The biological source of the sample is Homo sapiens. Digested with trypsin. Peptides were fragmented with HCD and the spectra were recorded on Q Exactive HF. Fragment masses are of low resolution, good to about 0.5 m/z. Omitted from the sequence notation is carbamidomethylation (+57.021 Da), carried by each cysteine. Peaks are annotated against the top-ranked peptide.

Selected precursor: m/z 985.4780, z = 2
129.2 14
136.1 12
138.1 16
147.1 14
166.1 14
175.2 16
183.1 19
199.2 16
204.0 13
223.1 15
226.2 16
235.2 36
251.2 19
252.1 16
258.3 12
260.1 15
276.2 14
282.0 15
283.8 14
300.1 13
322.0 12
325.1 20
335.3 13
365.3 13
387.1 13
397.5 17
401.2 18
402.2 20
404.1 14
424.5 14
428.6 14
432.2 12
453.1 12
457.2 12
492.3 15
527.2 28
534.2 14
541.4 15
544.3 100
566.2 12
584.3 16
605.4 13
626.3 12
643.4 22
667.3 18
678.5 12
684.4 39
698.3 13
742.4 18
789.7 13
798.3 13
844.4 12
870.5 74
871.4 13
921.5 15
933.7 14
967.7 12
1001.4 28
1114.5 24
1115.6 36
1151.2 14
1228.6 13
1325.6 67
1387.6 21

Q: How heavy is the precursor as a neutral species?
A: Multiplying (m/z − 1.00728) by 2 gives a neutral mass of 1968.941 Da.

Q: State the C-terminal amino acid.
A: Arginine, symbol R.

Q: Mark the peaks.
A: 175.2 is y(1) +R, 544.3 is y(5), 643.4 is y(6) +V, 870.5 is y(9) +GAV, 1001.4 is y(10) +M, 1115.6 is y(11) +N, 1325.6 is y(13) +PI, 276.2 is b(3) +SGM, 404.1 is b(4) +Q, 527.2 is y(5)-NH3, 387.1 is b(4)-NH3, 742.4 is b(8) or y(7), 1228.6 is b(13) or y(12), 871.4 is y(9) M+1

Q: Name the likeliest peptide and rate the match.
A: SGMQGPSPINMGAVVPQGSR [99%]

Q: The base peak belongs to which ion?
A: m/z 544.3 = y(5); the last 5 residues (PQGSR), charge 1+.

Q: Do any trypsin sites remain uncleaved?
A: No missed cleavages.